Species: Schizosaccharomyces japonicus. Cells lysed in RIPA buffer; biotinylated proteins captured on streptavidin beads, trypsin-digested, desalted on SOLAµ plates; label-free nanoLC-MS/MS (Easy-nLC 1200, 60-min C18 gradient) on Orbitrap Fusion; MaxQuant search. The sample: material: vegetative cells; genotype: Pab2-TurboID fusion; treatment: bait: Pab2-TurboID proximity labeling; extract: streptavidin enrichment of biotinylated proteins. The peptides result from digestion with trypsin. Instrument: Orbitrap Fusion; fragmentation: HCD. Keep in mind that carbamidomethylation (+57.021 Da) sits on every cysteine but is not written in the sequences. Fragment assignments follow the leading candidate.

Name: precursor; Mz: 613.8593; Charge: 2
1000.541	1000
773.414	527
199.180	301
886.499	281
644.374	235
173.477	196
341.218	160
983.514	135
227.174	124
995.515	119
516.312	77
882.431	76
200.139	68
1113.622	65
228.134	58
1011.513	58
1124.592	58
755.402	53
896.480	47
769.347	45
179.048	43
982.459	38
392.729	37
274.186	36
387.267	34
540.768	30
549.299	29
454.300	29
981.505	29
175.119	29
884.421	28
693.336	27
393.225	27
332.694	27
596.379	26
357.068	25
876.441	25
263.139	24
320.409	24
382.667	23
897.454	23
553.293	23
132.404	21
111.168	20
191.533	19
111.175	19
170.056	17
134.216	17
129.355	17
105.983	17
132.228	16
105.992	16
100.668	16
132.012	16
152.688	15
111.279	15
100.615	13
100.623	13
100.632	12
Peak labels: 175.119 = y1, 274.186 = y2, 387.267 = y3, 516.312 = y4, 644.374 = y5, 773.414 = y6, 886.499 = y7, 1000.541 = y8, 1113.622 = y9, 227.174 = b2, 341.218 = b3, 454.300 = b4, 755.402 = y6-H2O, 983.514 = y8-NH3, 199.180 = a2, 200.139 = int. IN-CO, 228.134 = int. IN
Ranking:
1) LINLEQELVR	confident, 99%
Modified residues: none
Elemental formula: C54H95N15O17
Calculated mass: 1225.7030 Da
Precursor mass error: +0.8 ppm
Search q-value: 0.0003
Source protein: Protein kinase inhibitor (pil1, B6K0R7)